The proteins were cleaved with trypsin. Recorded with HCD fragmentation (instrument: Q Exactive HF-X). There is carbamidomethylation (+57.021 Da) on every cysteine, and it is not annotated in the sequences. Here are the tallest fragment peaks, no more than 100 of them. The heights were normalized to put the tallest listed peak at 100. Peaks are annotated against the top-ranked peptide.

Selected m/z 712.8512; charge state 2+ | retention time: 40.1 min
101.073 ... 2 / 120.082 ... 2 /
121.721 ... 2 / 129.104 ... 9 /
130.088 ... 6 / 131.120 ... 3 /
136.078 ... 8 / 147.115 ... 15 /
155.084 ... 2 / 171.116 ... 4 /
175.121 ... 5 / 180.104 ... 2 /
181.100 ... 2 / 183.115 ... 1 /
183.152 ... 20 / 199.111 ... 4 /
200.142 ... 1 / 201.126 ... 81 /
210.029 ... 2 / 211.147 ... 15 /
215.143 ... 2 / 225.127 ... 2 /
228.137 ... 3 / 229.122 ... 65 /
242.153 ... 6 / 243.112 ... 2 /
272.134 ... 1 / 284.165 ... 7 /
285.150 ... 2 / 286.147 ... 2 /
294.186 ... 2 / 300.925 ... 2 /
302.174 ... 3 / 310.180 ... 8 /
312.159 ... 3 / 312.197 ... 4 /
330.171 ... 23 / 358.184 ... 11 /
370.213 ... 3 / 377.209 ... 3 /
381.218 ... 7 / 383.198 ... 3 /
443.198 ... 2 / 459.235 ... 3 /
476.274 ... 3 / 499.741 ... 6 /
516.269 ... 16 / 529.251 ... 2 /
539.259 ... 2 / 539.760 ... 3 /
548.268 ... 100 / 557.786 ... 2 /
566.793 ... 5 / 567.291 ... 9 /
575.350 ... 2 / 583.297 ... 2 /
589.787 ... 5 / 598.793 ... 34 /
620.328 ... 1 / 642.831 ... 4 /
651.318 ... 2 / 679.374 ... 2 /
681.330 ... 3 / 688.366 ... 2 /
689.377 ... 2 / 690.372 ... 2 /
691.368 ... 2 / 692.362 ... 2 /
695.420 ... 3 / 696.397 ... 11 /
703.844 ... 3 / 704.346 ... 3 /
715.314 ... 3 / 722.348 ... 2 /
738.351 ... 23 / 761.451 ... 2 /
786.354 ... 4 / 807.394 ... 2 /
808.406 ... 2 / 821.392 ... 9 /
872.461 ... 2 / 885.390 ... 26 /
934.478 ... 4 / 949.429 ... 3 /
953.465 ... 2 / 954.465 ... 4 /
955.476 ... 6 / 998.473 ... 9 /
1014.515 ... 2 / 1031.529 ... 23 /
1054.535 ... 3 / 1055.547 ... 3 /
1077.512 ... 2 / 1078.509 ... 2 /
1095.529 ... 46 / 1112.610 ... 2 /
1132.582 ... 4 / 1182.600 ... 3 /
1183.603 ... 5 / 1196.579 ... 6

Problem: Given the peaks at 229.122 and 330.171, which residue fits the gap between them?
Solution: The distance between the peaks is 101.049, which fits the residue mass of threonine (T), 101.048.

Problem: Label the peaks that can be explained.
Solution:
- 147.115: y1 +K
- 310.180: y2 +Y
- 381.218: y3 +A
- 567.291: y5 +GE
- 681.330: y6 +N
- 738.351: y7 +G
- 885.390: y8 +M(+15.99)
- 443.198: y8++
- 998.473: y9 +L
- 499.741: y9++
- 1095.529: y10 +P
- 548.268: y10++
- 1196.579: y11 +T
- 598.793: y11++
- 229.122: b2 +DI
- 330.171: b3 +T
- 129.104: y1-H2O
- 130.088: y1-NH3
- 821.392: y8-CH4SO
- 934.478: y9-CH4SO
- 1031.529: y10-CH4SO
- 1077.512: y10-H2O
- 1078.509: y10-NH3
- 516.269: y10-CH4SO++
- 539.259: y10-H2O++
- 539.760: y10-NH3++
- 1132.582: y11-CH4SO
- 566.793: y11-CH4SO++
- 589.787: y11-H2O++
- 312.159: b3-H2O
- 201.126: a2
- 302.174: a3
- 703.844: precursor-H2O++
- 171.116: int(TP-CO)
- 181.100: int(TP-H2O)
- 183.152: int(PL-CO)
- 199.111: int(TP)
- 211.147: int(PL)
- 215.143: int(IT)
- 294.186: int(ITP-H2O)
- 312.197: int(ITP)
- 358.184: int(PLM(+15.99))
- 459.235: int(TPLM(+15.99))
- 529.251: int(PLM(+15.99)GN)
- 136.078: immonium Y
- 704.346: precursor-H2O++ isotope

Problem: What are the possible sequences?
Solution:
1. DITPLM(+15.99)GNGEAYK: 0.99

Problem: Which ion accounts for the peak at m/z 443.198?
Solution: m/z 443.198 is identified as y8++, representing the last 8 residues (MGNGEAYK), charge 2+.

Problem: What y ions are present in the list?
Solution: y1, y2, y3, y5, y6, y7, y8, y9, y10 and y11.